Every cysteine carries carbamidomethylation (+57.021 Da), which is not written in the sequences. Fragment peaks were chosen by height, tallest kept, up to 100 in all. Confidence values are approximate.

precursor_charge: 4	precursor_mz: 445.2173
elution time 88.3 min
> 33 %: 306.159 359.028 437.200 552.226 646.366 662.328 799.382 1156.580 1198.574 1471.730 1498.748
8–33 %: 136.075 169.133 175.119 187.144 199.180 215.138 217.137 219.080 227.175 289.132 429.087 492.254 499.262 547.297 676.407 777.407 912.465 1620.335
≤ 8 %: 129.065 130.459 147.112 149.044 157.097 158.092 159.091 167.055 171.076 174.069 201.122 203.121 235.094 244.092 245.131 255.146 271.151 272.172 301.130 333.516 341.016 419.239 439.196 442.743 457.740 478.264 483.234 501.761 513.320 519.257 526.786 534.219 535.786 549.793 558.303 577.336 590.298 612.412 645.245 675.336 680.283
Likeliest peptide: NRLDYHISVQDMMR (confidence 0.99)
Calculated monoisotopic mass: 1776.8400 Da; Precursor error: +0.1 ppm; Cleavages seen: 10 of 13; Source protein: ATP synthase peripheral stalk subunit b, mitochondrial (Atp5pb, P19511); Residues: 195-208; Species: Rattus norvegicus; Order not shown by the fragments: N1-R2, L3-D4, S8-V9
What each peak is: 175.119: y1 +R; 306.159: y2 +M; 437.200: y3 +M; 552.226: y4 +D; 680.283: y5 +Q; 271.151: b2 +NR; 499.262: b4 +LD; 662.328: b5 +Y; 799.382: b6 +H; 912.465: b7 +I; 549.793: b9(2+) +SV; 158.092: y1-NH3; 289.132: y2-NH3; 534.219: y4-H2O; 136.075: immonium Y
Another precursor seems to contribute: IMVQFPR, 2+, precursor 445.75. Ions: 245.131: b2; 272.172: y2; 419.239: y3; 547.297: y4; 646.366: y5; 777.407: y6

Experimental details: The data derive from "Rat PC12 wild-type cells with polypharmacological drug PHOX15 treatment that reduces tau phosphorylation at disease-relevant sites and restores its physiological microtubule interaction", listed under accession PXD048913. Source organism: Rattus norvegicus. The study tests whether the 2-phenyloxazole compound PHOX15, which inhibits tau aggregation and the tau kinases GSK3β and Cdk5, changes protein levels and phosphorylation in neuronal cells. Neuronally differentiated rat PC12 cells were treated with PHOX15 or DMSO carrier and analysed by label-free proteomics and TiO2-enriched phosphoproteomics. Digestion was done with trypsin. Instrument | Q Exactive.